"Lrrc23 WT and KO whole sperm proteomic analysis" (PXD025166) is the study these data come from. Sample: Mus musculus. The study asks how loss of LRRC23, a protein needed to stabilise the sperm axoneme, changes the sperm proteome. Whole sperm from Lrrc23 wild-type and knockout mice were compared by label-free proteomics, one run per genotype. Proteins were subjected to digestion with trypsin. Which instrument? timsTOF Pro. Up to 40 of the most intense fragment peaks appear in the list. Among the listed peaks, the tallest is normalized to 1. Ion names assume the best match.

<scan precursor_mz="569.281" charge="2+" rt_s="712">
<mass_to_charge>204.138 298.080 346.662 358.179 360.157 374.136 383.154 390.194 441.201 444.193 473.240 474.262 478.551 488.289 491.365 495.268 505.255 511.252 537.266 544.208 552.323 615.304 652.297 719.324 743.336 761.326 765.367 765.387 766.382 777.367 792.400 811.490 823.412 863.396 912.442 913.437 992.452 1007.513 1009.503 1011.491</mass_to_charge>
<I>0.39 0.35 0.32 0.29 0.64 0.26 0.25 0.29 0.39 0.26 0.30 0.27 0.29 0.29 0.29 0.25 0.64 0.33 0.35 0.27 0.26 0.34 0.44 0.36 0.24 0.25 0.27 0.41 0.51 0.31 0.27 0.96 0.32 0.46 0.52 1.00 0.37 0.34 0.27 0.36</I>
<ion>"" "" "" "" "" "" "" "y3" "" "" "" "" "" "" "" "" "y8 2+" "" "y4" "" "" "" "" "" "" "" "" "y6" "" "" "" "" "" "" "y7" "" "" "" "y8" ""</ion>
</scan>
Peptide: [+57.0215]-APFDLFENK, probable
Modifications: carbamidomethylation on the N-terminus
Molecular formula: C53H76N12O16
Share of listed intensity explained: 17%
Protein: Heat shock protein HSP 90-beta (Hsp90ab1, P11499)
Residues: 339-347